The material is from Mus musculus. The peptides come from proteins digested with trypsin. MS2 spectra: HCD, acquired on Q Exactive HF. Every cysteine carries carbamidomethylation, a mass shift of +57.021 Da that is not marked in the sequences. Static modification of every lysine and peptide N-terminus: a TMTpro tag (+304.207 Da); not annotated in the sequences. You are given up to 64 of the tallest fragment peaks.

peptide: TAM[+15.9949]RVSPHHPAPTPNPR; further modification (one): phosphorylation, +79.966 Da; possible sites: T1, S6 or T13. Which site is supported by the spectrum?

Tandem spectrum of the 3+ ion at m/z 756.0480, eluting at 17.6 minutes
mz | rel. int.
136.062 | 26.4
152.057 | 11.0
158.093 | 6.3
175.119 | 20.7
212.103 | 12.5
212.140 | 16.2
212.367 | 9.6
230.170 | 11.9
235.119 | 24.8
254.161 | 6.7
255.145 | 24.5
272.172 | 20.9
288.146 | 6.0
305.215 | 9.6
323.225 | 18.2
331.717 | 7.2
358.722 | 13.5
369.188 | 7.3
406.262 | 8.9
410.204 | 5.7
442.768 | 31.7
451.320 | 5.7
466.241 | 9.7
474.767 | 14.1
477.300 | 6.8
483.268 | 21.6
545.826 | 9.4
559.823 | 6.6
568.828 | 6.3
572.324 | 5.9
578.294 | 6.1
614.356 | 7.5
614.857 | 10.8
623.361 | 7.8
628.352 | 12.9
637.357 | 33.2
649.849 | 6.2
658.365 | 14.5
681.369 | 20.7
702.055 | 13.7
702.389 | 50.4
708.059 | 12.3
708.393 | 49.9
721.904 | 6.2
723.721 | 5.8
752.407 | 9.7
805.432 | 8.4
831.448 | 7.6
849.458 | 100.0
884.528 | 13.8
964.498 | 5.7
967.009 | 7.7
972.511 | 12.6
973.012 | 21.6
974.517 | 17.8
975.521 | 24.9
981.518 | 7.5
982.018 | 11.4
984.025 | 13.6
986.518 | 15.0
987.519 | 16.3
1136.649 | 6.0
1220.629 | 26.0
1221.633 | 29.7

Fits S6, not T1: b1 at 406.262 and b2 at 477.300. The observation of y6 at 681.369, y8 at 849.458 and y11 at 1220.629 is consistent with S6 and inconsistent with T13. The modification is assigned to S6: TAM[+15.9949]RVS[+79.9663]PHHPAPTPNPR.

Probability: 0.99
Explained peaks:
175.12  y1
272.17  y2
483.27  y4
681.37  y6
752.41  y7
849.46  y8
986.52  y9
1220.63  y11
406.26  b1
477.30  b2
158.09  y1-NH3
254.16  y2-H2O
255.15  y2-NH3
369.19  y3-NH3
466.24  y4-NH3
831.45  y8-H2O
474.77  b6-H3PO4 2+
410.20  internal-PTPN
578.29  internal-PAPTPN
305.22  intact tag
987.52  y9 M+1
1221.63  y11 M+1